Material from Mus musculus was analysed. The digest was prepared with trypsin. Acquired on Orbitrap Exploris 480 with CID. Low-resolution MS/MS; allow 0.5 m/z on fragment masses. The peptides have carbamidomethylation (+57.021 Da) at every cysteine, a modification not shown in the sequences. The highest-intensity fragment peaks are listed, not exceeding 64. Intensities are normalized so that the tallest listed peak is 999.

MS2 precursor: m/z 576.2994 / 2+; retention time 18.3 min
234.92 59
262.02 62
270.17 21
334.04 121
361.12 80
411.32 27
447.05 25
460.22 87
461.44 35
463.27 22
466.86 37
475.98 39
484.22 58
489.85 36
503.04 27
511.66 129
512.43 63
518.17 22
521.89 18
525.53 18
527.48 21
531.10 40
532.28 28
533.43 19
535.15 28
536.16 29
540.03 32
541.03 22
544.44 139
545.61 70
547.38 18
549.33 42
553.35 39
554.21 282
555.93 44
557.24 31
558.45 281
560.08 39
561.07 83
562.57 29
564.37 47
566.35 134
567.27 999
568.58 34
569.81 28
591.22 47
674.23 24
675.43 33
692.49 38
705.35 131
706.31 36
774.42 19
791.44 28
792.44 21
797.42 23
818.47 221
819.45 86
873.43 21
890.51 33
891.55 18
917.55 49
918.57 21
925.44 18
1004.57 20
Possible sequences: {"M[+15.9949]SVLNMVVSR": 0.99}
Modified residues: oxidation on M1 | Molecular formula: C47H86N14O15S2 | Theoretical neutral mass: 1150.5839 Da | Error: +0.3 ppm | Matched intensity: 50% | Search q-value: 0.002 | Species: Mus musculus | Observed mass: 1150.584 Da
Peak annotations:
262.02  y2
361.12  y3
460.22  y4
591.22  y5
705.35  y6
818.47  y7
917.55  y8
234.92  b2
334.04  b3
447.05  b4
561.07  b5
791.44  b7
890.51  b8
674.23  b6-H2O
873.43  b8-NH3
567.27  precursor-H2O++
706.31  y6 M+1
819.45  y7 M+1
891.55  b8 M+1
918.57  y8 M+1